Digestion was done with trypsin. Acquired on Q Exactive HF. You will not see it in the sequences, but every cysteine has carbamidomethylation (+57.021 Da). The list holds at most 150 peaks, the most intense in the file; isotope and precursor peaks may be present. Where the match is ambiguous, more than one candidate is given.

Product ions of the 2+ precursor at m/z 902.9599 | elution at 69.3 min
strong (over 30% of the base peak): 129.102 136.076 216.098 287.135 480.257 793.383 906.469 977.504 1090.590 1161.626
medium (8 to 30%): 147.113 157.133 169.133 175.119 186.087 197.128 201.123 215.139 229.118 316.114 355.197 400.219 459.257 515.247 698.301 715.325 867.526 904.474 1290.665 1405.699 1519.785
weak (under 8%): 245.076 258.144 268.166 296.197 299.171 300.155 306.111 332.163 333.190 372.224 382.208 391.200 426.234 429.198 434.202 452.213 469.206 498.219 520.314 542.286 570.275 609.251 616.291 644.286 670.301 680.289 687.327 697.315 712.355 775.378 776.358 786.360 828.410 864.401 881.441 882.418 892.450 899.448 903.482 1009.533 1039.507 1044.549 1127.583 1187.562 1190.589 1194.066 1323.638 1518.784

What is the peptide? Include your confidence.
TNALDEAIALPTDFSAR
Match confidence: 99%
Runners-up: -

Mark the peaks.
175.119 y1 +R | 333.190 y3 +SA | 480.257 y4 +F | 793.383 y7 +PTD | 906.469 y8 +L | 977.504 y9 +A | 1090.590 y10 +I | 1161.626 y11 +A | 1290.665 y12 +E | 1405.699 y13 +D | 1518.784 y14 +L | 216.098 b2 +TN | 287.135 b3 +A | 400.219 b4 +L | 515.247 b5 +D | 644.286 b6 +E | 715.325 b7 +A | 828.410 b8 +I | 899.448 b9 +A | 775.378 y7-H2O | 776.358 y7-NH3 | 382.208 b4-H2O | 498.219 b5-NH3 | 697.315 b7-H2O | 698.301 b7-NH3 | 881.441 b9-H2O | 882.418 b9-NH3 | 372.224 a4 | 616.291 a6 | 687.327 a7 | 186.087 NA internal | 201.123 LD-CO internal | 229.118 LD internal | 245.076 DE internal | 299.171 NAL internal | 300.155 ALD internal | 316.114 DEA internal | 429.198 ALDE internal

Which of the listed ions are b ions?
b2, b3, b4, b5, b6, b7, b8 and b9.

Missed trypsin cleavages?
Zero missed sites.

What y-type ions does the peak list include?
y1, y3, y4, y7, y8, y9, y10, y11, y12, y13 and y14.

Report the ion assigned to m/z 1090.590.
The ion observed at m/z 1090.590 is y10. It represents the last 10 residues (IALPTDFSAR), charge 1+.